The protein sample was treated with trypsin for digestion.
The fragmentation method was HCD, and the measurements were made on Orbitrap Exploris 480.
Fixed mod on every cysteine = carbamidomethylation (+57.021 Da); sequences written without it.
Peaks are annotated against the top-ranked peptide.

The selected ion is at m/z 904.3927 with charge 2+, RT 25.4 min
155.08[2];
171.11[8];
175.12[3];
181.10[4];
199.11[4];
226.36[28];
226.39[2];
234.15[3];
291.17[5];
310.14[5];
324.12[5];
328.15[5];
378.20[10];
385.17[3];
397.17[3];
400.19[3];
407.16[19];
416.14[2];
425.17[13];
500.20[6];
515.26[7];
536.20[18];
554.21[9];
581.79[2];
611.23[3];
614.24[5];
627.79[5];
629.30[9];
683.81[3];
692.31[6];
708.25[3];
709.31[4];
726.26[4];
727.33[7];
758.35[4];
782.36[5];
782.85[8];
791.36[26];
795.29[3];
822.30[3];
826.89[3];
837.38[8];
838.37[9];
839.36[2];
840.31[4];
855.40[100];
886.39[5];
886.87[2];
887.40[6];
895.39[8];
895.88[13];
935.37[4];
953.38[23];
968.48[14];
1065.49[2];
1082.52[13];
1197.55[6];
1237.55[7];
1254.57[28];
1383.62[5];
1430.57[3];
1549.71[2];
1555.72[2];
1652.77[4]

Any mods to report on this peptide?
Yes, modified as follows: cyclisation to pyroglutamate on the N-terminus.

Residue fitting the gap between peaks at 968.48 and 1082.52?
The gap amounts to 114.04; the matching residue is asparagine (N) at residue mass 114.04.

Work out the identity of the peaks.
mz,ion
234.15,y2 +SK
291.17,y3 +G
378.20,y4 +S
515.26,y5 +H
629.30,y6 +N
855.40,y8 +PE
968.48,y9 +L
1082.52,y10 +N
1197.55,y11 +D
1254.57,y12 +G
627.79,y12^2+
1383.62,y13 +E
692.31,y13^2+
791.36,y15^2+ +PT
324.12,b3 +(-17.03)-QDP
425.17,b4 +T
554.21,b5 +E
611.23,b6 +G
726.26,b7 +D
953.38,b9 +NL
837.38,y8-H2O
838.37,y8-NH3
1065.49,y10-NH3
1237.55,y12-NH3
782.36,y15-H2O^2+
782.85,y15-NH3^2+
407.16,b4-H2O
536.20,b5-H2O
708.25,b7-H2O
822.30,b8-H2O
935.37,b9-H2O
397.17,a4
895.39,parent-H2O^2+
895.88,parent-NH3^2+
171.11,int. PT-CO
181.10,int. PT-H2O
199.11,int. PT
310.14,int. PTE-H2O
328.15,int. PTE
385.17,int. PTEG
400.19,int. GDNL
416.14,int. EGDN
500.20,int. PTEGD
614.24,int. PTEGDN

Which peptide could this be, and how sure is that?
* (-17.03)-QDPTEGDNLPENHSGSK (near certain)

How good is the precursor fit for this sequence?
From the calculated m/z, 904.3901, an error of +2.9 ppm follows.